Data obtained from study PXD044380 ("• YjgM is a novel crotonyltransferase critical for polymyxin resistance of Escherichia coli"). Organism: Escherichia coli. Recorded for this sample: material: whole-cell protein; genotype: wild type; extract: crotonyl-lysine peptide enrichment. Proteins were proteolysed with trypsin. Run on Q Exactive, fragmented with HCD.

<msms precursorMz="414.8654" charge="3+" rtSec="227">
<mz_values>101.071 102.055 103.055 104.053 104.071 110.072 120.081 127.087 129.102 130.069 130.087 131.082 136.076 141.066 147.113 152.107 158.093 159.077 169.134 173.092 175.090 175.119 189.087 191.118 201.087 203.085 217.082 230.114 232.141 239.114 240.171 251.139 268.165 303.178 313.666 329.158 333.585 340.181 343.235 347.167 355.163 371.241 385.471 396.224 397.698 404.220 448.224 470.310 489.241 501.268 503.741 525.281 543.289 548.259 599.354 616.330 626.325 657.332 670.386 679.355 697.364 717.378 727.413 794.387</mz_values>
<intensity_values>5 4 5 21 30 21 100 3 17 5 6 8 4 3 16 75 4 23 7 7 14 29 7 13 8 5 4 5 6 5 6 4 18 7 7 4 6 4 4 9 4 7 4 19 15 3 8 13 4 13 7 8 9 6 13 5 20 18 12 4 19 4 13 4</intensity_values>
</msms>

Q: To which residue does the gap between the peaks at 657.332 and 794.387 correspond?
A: The gap amounts to 137.055; the matching residue is histidine (H) at residue mass 137.059.

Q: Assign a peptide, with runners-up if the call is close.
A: FAETHNK[Crotonyl]GDR 0.90

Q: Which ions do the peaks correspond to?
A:
102.055 → imm. E
110.072 → imm. H
120.081 → imm. F
158.093 → y1-NH3
175.119 → y1
191.118 → a2
329.158 → y3-H2O
347.167 → y3
397.698 → y6 2+
448.224 → y7 2+
503.741 → y8-H2O 2+
525.281 → y4-H2O
543.289 → y4
548.259 → y9 2+
657.332 → y5
794.387 → y6